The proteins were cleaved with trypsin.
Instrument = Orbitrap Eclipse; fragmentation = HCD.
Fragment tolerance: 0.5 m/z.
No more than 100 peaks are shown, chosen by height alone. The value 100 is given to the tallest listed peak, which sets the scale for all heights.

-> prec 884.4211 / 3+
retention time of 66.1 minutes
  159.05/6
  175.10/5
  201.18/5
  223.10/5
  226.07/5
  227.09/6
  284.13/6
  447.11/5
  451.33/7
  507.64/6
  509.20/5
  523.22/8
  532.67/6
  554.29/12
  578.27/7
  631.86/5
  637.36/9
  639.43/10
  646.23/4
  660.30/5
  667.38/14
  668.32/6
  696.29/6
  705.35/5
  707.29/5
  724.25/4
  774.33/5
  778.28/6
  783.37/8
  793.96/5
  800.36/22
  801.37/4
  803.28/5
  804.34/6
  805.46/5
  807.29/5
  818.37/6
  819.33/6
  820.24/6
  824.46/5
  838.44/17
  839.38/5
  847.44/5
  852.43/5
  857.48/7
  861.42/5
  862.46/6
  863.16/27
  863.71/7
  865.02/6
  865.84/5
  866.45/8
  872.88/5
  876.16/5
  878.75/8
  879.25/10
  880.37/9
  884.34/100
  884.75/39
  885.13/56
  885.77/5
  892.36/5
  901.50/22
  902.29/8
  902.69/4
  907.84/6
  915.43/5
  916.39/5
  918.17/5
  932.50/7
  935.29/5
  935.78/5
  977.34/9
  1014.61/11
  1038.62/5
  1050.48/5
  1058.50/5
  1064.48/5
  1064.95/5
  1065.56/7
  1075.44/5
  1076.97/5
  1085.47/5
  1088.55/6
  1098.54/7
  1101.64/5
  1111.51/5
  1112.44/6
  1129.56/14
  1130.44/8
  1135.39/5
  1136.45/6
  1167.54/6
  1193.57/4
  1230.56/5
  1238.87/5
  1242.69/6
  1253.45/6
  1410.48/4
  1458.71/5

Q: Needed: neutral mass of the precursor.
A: 2650.241 Da; that is (m/z − 1.00728) times 3.

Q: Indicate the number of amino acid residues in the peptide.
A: 22 residues long.

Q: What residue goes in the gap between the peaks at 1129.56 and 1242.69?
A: The peaks are 113.13 apart, matching leucine or isoleucine (L/I) with residue mass 113.08.

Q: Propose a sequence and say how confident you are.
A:
#1 KPGM[Oxidation]FFNPEESELDLTYGNRYK, 99%

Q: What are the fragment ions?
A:
637.36,y5
800.36,y6
901.50,y7
451.33,y7²⁺
1014.61,y8
1129.56,y9
1242.69,y10
1458.71,y12
838.44,b7
1064.48,b9
1193.57,b10
705.35,b12²⁺
819.33,b14²⁺
876.16,b15²⁺
783.37,y6-NH3
878.75,precursor-H2O³⁺
801.37,y6 isotope
839.38,b7 isotope
1130.44,y9 isotope

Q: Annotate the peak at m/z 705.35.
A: What appears at m/z 705.35 is b12²⁺, namely the first 12 residues (KPGMFFNPEESE), charge 2+.

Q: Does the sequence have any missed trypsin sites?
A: Yes, 1; the enzyme did not cut after R20.